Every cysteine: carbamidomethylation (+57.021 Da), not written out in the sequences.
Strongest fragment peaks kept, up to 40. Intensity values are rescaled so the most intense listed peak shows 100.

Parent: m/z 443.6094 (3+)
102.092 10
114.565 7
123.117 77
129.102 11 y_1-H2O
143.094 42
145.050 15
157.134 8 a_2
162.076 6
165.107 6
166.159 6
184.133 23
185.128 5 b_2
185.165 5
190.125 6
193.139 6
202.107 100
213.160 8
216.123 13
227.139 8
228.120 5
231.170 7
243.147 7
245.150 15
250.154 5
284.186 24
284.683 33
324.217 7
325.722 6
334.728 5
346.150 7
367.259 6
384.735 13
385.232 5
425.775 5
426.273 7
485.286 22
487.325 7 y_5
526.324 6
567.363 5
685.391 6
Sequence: IAIKDSTLGGLLK - about even
Precursor neutral mass: 1327.806 Da

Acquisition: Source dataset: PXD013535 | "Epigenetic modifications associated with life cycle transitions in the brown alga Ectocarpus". The biological source of the sample is Ectocarpus siliculosus. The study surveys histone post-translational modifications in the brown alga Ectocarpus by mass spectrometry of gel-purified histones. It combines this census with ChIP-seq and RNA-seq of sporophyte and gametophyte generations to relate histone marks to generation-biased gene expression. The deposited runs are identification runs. The digestion used trypsin. MS/MS on Q Exactive HF-X, fragmentation by HCD.